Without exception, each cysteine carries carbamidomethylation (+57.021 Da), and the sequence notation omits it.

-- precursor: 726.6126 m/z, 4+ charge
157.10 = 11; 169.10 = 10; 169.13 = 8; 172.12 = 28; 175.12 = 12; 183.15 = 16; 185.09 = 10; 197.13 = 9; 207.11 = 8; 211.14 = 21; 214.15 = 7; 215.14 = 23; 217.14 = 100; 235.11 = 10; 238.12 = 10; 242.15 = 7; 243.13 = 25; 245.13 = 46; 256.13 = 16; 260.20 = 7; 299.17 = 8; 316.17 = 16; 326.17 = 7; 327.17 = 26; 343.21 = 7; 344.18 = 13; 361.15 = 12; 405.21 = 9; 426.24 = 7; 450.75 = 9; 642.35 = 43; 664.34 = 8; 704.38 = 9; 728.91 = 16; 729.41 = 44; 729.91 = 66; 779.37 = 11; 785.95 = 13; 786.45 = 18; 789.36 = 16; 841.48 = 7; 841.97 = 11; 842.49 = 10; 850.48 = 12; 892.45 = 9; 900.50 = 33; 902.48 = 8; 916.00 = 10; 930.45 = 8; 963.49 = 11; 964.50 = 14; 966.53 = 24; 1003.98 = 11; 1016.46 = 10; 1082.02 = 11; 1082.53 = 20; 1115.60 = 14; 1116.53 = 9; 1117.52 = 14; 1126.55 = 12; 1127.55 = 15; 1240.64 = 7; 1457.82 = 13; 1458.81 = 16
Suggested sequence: MIAPSAAVGVFGHGYTYSGHPVACAAALK
How sure: 0.90
Other contenders: nothing close
Precursor mass error: -1.6 ppm
Intensity explained: 34%
Bonds covered: 8 of 28
From protein: Aminotransferase, class III family (SPO1166, Q5LU89)
Location: 296-324
Species: Ruegeria pomeroyi
Precursor neutral mass: 2902.421 Da
Order not shown by the fragments: M1-I2, P4-V8, G9-V10, G12-H20, P21-V22, A23-A27, L28-K29
Peak identities:
217.14	a2
238.12	APS-H2O internal
242.15	AAV internal
245.13	b2
256.13	APS internal
260.20	y2
299.17	AAVG internal
316.17	b3
327.17	APSA internal
344.18	y7-NH3++
426.24	PSAAV internal
450.75	y9++
704.38	y7
900.50	y9
930.45	y18++
1003.98	y19++
1082.02	y21++
1082.53	y21++ isotope

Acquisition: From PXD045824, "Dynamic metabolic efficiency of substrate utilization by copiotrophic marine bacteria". Species listed for the study: Alteromonas macleodii and Ruegeria pomeroyi DSS-3. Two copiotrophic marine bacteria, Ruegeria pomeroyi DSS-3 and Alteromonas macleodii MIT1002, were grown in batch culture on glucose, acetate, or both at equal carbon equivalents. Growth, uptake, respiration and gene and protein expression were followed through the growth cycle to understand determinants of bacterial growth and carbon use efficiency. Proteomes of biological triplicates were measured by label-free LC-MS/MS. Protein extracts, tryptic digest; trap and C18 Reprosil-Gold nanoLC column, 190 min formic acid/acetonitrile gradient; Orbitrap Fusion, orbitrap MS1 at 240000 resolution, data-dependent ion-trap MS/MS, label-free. Recorded for this sample: strain: DSS-3; material: cells; medium: glucose + acetate. Proteins were cut into peptides with trypsin. MS/MS acquired on Orbitrap Fusion.